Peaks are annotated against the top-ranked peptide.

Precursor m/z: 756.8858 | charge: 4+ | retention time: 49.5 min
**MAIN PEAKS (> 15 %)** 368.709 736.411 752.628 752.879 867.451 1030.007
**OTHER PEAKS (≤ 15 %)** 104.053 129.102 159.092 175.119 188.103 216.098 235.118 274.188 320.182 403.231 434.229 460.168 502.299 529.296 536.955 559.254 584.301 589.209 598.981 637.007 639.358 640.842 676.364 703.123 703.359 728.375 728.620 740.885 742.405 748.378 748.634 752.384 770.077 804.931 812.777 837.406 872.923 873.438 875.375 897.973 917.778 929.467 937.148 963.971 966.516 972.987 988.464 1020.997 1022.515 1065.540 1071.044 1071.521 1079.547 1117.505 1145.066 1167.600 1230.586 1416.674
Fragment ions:
* 736.411 = y6+
* 368.709 = y6++
* 1030.007 = b18++
* 752.879 = prec-NH3++++ isotope
* 867.451 = y7+
* 752.628 = prec-NH3++++
* 104.053 = imm(M)
* 804.931 = y14++
* 1230.586 = b11+
* 1079.547 = b19++
* 274.188 = y2+
* 740.885 = y13++
* 639.358 = y5+
* 216.098 = b2+
* 1117.505 = b10+
* 502.299 = y4+
* 320.182 = y5++
* 159.092 = imm(W)
* 434.229 = y7++
* 188.103 = a2+
* 536.955 = y14+++
* 1020.997 = b18-H2O++
* 1416.674 = b12+
* 403.231 = y3+
* 584.301 = y10++
* 963.971 = b17-H2O++
* 728.620 = y25++++ isotope
* 872.923 = b15++
* 752.384 = prec-H2O++++
* 988.464 = b9+
* 770.077 = y20+++
* 937.148 = y24+++
* 728.375 = y25++++
* 897.973 = y15++
* 972.987 = b17++
* 676.364 = y12++
* 1167.600 = y10+
* 837.406 = b14++
* 929.467 = b16++
* 966.516 = y8+
* 917.778 = b24+++
* 235.118 = internal PH
* 598.981 = y15+++
* 1145.066 = b20++
* 640.842 = y11++
* 812.777 = y21+++
* 875.375 = b8+
* 589.209 = b5+
* 559.254 = b10++
* 460.168 = b4+
* 175.119 = y1+
Top candidate: NTDEEKSALELWKEALSNVMPHVEVR (firm)
Formula: C131H210N36O44S
Theoretical neutral mass: 3023.5022 Da
Precursor mass error: +3.9 ppm
Protein match: Small ribosomal subunit protein uS7 (rpsG, F0REY9)
Residues: 53-78
Protein's organism: Cellulophaga lytica
Stretches of unproven order: D3-E4, S7-A8

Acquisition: The study's record names Cellulophaga lytica and Pseudosulfitobacter pseudonitzschiae. Sample details: material: cells from agar colonies; medium: RMAR agar (1.2% agar). Digested with trypsin. Fragment spectra were generated by HCD and measured on Orbitrap Exploris 480.